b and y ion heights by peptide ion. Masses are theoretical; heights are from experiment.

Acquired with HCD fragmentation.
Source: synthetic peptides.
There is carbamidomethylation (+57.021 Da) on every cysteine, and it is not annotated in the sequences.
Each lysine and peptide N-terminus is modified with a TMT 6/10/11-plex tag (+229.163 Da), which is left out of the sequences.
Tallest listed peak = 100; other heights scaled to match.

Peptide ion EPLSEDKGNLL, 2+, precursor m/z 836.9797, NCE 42
1314.731:10 "b8"
1217.694:2 "y9"
1104.610:7 "y8"
1017.578:2 "y7"
900.451:13 "b6"
888.535:5 "y6"
785.424:5 "b5"
773.508:20 "y5"
771.432:2 "b10++"
714.890:9 "b9++"
657.877:3 "y10++"
656.382:5 "b4"
629.358:3 "b7++"
569.350:10 "b3"
456.266:14 "b2"
359.213:100 "b1"
245.186:1 "y2"

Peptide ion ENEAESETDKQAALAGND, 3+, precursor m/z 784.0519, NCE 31
1234.527:6 "b9"
1052.034:9 "b16++"
1023.523:32 "b15++"
1018.453:6 "b7"
988.005:59 "b14++"
931.463:100 "b13++"
895.944:45 "b12++"
860.426:30 "b11++"
802.378:17 "b5"
796.396:29 "b10++"
774.889:10 "y13++"
673.335:13 "b4"
602.298:10 "b3"
560.267:6 "y6"
489.230:4 "y5"
376.146:13 "y4"
359.213:3 "b1"
305.109:9 "y3"
248.088:14 "y2"
134.045:3 "y1"

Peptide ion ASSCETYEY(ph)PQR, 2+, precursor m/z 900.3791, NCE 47
1157.498:10 "b8"
1028.456:10 "b7"
865.392:41 "b6"
764.345:50 "b5"
643.260:12 "y4"
635.302:33 "b4"
475.271:24 "b3"
400.230:50 "y3"
388.239:31 "b2"
303.178:9 "y2"
301.207:66 "b1"
175.119:100 "y1"

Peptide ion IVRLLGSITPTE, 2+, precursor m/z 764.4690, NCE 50
1081.729:1 "b8"
968.645:6 "b7"
881.613:4 "b6"
824.592:2 "b5"
711.508:4 "b4"
598.424:15 "b3"
541.368:2 "b8++"
484.826:15 "b7++"
447.209:2 "y4"
442.323:44 "b2"
441.310:11 "b6++"
346.161:29 "y3"
343.254:98 "b1"
249.108:100 "y2"
148.060:35 "y1"

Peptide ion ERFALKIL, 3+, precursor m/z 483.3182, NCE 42
933.633:14 "y6"
846.503:59 "b5"
786.565:14 "y5"
733.419:17 "b4"
715.528:27 "y4"
662.382:7 "b3"
602.444:73 "y3"
545.371:24 "y7++"
515.314:24 "b2"
423.755:25 "b5++"
367.213:25 "b4++"
359.213:42 "b1"
331.695:17 "b3++"
258.161:100 "b2++"
245.186:24 "y2"
132.102:46 "y1"

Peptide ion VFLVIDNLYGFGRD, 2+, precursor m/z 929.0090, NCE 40
1268.627:3 "y11"
1169.559:8 "y10"
1056.474:23 "y9"
1030.613:7 "b7"
941.448:100 "y8"
916.570:9 "b6"
827.405:13 "y7"
714.321:7 "y6"
688.460:40 "b4"
589.391:64 "b3"
551.257:9 "y5"
494.236:4 "y4"
476.307:63 "b2"
347.167:7 "y3"
329.239:73 "b1"
290.146:3 "y2"

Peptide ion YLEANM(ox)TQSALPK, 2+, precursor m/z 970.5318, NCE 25
1547.830:3 "y12"
1467.735:24 "b11"
1434.746:3 "y11"
1354.651:8 "b10"
1305.703:5 "y10"
1283.614:3 "b9"
1234.666:3 "y9"
1196.582:4 "b8"
1120.623:2 "y8"
1068.523:2 "b7"
973.588:4 "y7"
967.476:4 "b6"
872.540:5 "y6"
820.440:6 "b5"
744.482:8 "y5"
706.397:9 "b4"
657.450:6 "y4"
635.360:15 "b3"
586.413:12 "y3"
506.318:10 "b2"
473.328:100 "y2"
393.234:10 "b1"
376.276:5 "y1"

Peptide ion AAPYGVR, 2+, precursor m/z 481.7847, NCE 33
788.450:30 "b6"
689.382:100 "b5"
662.362:28 "y6"
632.361:27 "b4"
591.325:31 "y5"
494.272:2 "y4"
469.297:7 "b3"
372.244:62 "b2"
331.209:3 "y3"
301.207:30 "b1"
274.187:2 "y2"
175.119:81 "y1"

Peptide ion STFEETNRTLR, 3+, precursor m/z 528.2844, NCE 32
1038.494:3 "b7"
924.451:5 "b6"
823.404:54 "b5"
760.442:2 "y6"
704.867:76 "b10++"
694.361:100 "b4"
648.325:39 "b9++"
633.826:16 "y10++"
597.801:21 "b8++"
583.302:9 "y9++"
565.318:63 "b3"
509.767:3 "y8++"
445.246:73 "y7++"
418.250:40 "b2"
389.251:20 "y3"
380.725:61 "y6++"
330.201:4 "y5++"
317.202:7 "b1"
288.203:9 "y2"
273.180:3 "y4++"
175.119:62 "y1"

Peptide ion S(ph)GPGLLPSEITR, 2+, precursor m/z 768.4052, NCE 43
1139.642:10 "y11"
1082.620:9 "y10"
985.568:4 "y9"
928.546:4 "y8"
834.432:5 "b6"
815.462:11 "y7"
721.348:12 "b5"
702.378:38 "y6"
608.264:10 "b4"
605.325:5 "y5"
518.293:6 "y4"
454.190:4 "b2"
408.235:10 "y7++"
397.169:19 "b1"
389.251:35 "y3"
276.167:20 "y2"
175.119:100 "y1"

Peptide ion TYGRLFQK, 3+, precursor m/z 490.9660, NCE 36
1095.615:2 "b7"
764.487:28 "y4"
707.404:2 "b4"
651.403:66 "y3"
570.840:26 "y7++"
551.303:21 "b3"
548.311:15 "b7++"
504.334:96 "y2"
494.281:33 "b2"
484.282:7 "b6++"
460.798:4 "y5++"
410.748:3 "b5++"
376.276:100 "y1"
354.206:42 "b4++"
331.218:26 "b1"
326.205:6 "y3++"
252.671:3 "y2++"

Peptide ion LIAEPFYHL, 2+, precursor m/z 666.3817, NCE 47
900.539:5 "b6"
753.471:12 "b5"
656.418:79 "b4"
527.375:61 "b3"
456.338:68 "b2"
432.224:2 "y3"
343.254:100 "b1"
269.161:52 "y2"

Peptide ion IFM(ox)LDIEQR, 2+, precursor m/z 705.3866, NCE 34
1235.654:2 "b8"
1107.596:12 "b7"
1067.519:8 "y8"
978.553:5 "b6"
920.451:2 "y7"
865.469:26 "b5"
773.415:6 "y6"
750.442:3 "b4"
660.331:6 "y5"
637.358:7 "b3"
545.304:96 "y4"
490.323:16 "b2"
432.220:4 "y3"
343.254:56 "b1"
303.178:100 "y2"
175.119:30 "y1"

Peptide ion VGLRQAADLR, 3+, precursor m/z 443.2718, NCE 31
673.363:2 "y6"
577.348:4 "b9++"
545.304:2 "y5"
520.806:100 "b8++"
499.344:3 "b3"
474.267:2 "y4"
463.293:2 "b7++"
427.774:1 "b6++"
386.260:3 "b2"
329.239:1 "b1"
328.226:5 "b4++"
288.203:61 "y2"
175.119:6 "y1"